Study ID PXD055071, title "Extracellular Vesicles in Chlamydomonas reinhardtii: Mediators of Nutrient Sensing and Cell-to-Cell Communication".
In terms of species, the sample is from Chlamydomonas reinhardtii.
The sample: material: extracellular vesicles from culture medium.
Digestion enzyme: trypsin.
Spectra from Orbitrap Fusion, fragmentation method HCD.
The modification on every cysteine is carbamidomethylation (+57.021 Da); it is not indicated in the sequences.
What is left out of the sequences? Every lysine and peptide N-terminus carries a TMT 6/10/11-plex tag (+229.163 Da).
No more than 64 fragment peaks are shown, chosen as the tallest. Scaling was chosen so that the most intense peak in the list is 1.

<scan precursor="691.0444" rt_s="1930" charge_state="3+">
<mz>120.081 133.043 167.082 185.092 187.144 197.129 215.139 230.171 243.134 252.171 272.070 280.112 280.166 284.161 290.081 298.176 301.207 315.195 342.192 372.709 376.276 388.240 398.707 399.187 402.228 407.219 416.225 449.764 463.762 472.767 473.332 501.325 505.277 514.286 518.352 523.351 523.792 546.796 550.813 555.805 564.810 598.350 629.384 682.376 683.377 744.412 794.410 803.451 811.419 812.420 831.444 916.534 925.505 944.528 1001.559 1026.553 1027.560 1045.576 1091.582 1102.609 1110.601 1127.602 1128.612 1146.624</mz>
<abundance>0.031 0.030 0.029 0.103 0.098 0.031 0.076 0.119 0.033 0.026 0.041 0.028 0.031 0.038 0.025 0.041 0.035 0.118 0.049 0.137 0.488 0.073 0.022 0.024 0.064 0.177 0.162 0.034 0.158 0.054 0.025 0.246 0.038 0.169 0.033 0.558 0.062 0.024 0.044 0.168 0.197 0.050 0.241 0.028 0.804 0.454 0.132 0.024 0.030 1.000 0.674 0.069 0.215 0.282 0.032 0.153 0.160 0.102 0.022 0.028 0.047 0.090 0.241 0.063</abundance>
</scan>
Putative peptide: ASLQDSLTTIECFK - 99%
Modifications: only the fixed ones | Formula: C85[13C]8H153N19[15N]2O29S | Precursor error: +2.0 ppm | Bonds covered: 13 of 13 | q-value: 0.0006 | Protein: Uncharacterized protein (CHLRE_12g554100v5, A0A2K3D5Y3)
Peak labels: 120.081 -> imm. F | 133.043 -> imm. C(cam) | 187.144 -> int. LT-CO | 197.129 -> int. LT-H2O | 215.139 -> int. LT | 230.171 -> whole tag | 243.134 -> int. IE | 272.070 -> int. EC-H2O | 290.081 -> int. EC | 301.207 -> b1 | 342.192 -> y3++ | 376.276 -> y1 | 388.240 -> b2 | 473.332 -> a3 | 501.325 -> b3 | 523.351 -> y2 | 629.384 -> b4 | 683.377 -> y3 | 744.412 -> b5 | 794.410 -> y4-H2O | 803.451 -> a6 | 812.420 -> y4 | 831.444 -> b6 | 916.534 -> a7 | 925.505 -> y5 | 944.528 -> b7 | 1026.553 -> y6 | 1027.560 -> b8-H2O | 1045.576 -> b8 | 1127.602 -> y7 | 1128.612 -> b9-H2O | 1146.624 -> b9